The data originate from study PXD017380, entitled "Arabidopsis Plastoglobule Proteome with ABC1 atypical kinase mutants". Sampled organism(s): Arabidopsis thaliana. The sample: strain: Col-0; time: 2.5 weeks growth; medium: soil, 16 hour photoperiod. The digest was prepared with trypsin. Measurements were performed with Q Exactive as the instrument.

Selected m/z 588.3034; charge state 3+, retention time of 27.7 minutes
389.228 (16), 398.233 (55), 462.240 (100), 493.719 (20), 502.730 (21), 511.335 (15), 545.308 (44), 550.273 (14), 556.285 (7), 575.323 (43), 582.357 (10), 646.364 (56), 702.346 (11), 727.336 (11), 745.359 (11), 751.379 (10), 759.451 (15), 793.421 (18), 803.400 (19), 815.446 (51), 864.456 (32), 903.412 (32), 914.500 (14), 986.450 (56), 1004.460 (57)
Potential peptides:
#1 KEDPTSSSATLALPAM[Oxidation]K | good, 90%
Formula: C74H127N19O28S
Calculated mass: 1761.8819 Da
Intensity explained: 59%
Residues whose order the peaks leave open: K1-A9, P14-K17
Assigned peaks:
389.228 16 unknown
398.233 55 unknown
462.240 100 y4
493.719 20 b10-H2O++
502.730 21 b10++
511.335 15 unknown
545.308 44 unknown
550.273 14 b11-H2O++
556.285 7 unknown
575.323 43 y5
582.357 10 unknown
646.364 56 y6
702.346 11 unknown
727.336 11 b7-H2O
745.359 11 unknown
751.379 10 unknown
759.451 15 y7
793.421 18 unknown
803.400 19 unknown
815.446 51 unknown
864.456 32 unknown
903.412 32 b9
914.500 14 y9-NH3
986.450 56 b10-H2O
1004.460 57 b10